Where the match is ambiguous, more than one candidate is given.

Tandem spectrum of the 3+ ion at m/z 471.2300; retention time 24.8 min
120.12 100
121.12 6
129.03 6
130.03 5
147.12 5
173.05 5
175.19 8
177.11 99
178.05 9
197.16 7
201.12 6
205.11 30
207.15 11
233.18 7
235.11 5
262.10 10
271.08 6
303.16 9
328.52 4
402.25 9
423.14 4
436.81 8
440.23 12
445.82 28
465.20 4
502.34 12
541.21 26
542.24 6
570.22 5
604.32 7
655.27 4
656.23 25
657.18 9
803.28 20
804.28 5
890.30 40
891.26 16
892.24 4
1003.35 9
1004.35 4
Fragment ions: 120.12 = imm F, 175.19 = y(1), 177.11 = a(2), 205.11 = b(2), 262.10 = b(3), 271.08 = y(4)^2+, 303.16 = y(2), 402.25 = y(6)^2+, 423.14 = y(3)-NH3, 440.23 = y(3), 445.82 = y(7)^2+, 465.20 = precursor-H2O^3+, 502.34 = y(8)^2+, 541.21 = y(4), 542.24 = y(4) M+1, 604.32 = y(10)^2+, 656.23 = y(5), 657.18 = y(5) M+1, 803.28 = y(6), 804.28 = y(6) M+1, 890.30 = y(7), 891.26 = y(7) M+1, 1003.35 = y(8), 1004.35 = y(8) M+1
Rank 1: GFGFLSFDTHQR, confident, 99%
Calculated mass: 1410.6680 Da
Error: +0.1 ppm
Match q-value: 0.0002
Observed mass: 1410.668 Da
Order not shown by the fragments: G1-F2

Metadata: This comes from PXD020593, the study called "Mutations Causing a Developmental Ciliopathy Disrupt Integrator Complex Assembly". The study's record names Drosophila melanogaster and Homo sapiens. Proteins were proteolysed with trypsin. The instrument was Orbitrap Fusion. MS2 resolution: low (0.5 m/z tolerance).